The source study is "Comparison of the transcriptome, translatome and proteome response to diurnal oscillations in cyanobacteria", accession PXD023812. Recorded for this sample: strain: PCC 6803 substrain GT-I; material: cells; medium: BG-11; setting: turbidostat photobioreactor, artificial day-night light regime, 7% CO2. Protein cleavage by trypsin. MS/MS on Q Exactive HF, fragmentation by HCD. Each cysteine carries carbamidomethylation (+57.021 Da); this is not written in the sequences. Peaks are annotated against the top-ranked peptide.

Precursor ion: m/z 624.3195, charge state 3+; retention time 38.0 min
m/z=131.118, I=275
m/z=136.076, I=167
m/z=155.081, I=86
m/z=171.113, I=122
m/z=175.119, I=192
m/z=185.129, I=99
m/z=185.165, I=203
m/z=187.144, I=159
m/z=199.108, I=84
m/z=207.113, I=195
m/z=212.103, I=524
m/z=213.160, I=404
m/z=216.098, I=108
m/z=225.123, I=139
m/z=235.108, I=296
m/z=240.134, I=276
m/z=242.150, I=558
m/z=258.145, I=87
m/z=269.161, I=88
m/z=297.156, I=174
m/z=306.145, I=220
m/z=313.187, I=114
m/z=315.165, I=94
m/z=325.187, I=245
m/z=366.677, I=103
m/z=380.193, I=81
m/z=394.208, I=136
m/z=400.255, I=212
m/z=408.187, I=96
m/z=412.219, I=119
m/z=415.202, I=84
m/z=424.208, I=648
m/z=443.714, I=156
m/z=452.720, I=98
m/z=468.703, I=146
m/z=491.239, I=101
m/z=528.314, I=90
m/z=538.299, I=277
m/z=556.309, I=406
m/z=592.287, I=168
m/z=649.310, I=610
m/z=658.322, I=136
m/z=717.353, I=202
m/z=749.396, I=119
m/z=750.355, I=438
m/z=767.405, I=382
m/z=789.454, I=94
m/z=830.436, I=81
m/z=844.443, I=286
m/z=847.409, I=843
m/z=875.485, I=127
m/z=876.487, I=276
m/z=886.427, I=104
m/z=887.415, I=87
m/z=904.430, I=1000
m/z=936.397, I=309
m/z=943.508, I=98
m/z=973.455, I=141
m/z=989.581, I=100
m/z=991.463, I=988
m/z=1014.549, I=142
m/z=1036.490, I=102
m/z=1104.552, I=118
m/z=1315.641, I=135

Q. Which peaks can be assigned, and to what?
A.
- 175.12: y1
- 491.24: y4
- 592.29: y5
- 649.31: y6
- 750.36: y7
- 847.41: y8
- 424.21: y8^2
- 904.43: y9
- 452.72: y9^2
- 991.46: y10
- 1104.55: y11
- 1315.64: y13
- 658.32: y13^2
- 242.15: b2
- 313.19: b3
- 556.31: b6
- 767.41: b8
- 366.68: y7-H2O^2
- 415.20: y8-H2O^2
- 886.43: y9-H2O
- 443.71: y9-H2O^2
- 973.46: y10-H2O
- 225.12: b2-NH3
- 538.30: b6-H2O
- 749.40: b8-H2O
- 528.31: a6
- 155.08: internal GP
- 171.11: internal PT-CO
- 199.11: internal PT
- 212.10: internal PN
- 216.10: internal TN
- 240.13: internal LSG-H2O
- 258.15: internal LSG
- 297.16: internal NLS-H2O
- 315.17: internal NLS
- 325.19: internal PNL
- 412.22: internal PNLS

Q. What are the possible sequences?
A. LQAGSVPNLSGPTGTNMAR (high, 99%)